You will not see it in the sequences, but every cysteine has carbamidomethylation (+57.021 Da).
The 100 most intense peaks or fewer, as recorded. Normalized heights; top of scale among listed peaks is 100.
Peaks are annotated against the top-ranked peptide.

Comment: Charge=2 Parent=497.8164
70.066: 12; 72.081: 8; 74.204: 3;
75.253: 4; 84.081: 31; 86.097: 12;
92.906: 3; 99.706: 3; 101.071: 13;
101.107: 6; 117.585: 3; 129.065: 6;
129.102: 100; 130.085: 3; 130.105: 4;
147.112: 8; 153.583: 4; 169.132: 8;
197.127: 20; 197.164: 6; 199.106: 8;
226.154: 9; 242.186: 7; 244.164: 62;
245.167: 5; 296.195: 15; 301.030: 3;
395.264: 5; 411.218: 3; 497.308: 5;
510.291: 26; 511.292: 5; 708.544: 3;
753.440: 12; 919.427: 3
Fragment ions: 147.112 y1 | 244.164 y2 | 753.440 y7 | 242.186 b2 | 129.102 y1-H2O | 130.085 y1-NH3 | 226.154 y2-H2O | 101.107 a1 | 296.195 int(PVV) | 395.264 int(PVVV) | 510.291 int(PVVVD) | 70.066 P immonium | 72.081 V immonium | 84.081 K-NH3 immonium | 86.097 L/I immonium | 130.105 y1-H2O M+1 | 245.167 y2 M+1 | 511.292 int(PVVVD) M+1
Shortlist:
  KIPVVVDPK (0.90)
Mods: none
Formula: C47H83N11O12
Matched intensity: 77%
Backbone bonds with an ion: 3 of 8
Observed mass: 993.618 Da
Order not shown by the fragments: K1-I2, P3-D7

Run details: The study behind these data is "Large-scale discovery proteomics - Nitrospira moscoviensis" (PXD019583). The sample was sourced from Nitrospira moscoviensis. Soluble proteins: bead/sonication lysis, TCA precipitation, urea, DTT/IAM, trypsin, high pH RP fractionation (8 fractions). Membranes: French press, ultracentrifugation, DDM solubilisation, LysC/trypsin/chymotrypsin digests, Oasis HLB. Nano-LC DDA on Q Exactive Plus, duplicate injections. Protein digestion was performed with trypsin.